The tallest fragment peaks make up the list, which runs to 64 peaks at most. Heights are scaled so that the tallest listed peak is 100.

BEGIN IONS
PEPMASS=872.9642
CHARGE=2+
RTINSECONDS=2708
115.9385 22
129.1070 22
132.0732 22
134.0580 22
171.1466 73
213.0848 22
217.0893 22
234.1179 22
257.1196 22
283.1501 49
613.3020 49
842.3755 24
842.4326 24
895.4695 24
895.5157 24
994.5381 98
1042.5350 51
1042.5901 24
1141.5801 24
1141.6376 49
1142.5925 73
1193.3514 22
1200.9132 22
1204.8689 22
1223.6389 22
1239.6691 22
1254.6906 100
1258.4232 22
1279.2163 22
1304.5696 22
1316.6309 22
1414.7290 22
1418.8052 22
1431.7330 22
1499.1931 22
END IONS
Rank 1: VVEYLFVMELDFLK (prob. 90%)
PTMs: none | Chemical formula: C85H129N15O22S | Precursor error: -1.1 ppm | Cleavages seen: 4 of 13 | Order taken from the database: V1-Y4, L5-F6, M8-L10, D11-K14
Peak assignments: 171.15 is a2; 895.47 is y7; 994.54 is y8; 1223.64 is b10; 1254.69 is y10

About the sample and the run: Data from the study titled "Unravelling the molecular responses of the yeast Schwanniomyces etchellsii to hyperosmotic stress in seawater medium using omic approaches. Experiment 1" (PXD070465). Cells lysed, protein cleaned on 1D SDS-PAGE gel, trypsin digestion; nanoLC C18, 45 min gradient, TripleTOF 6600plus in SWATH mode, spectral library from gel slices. The sample: organism: Schwanniomyces etchellsii; strain: CECT 11406; material: yeast cells. Proteolytic enzyme: trypsin. Recorded on TripleTOF 6600+.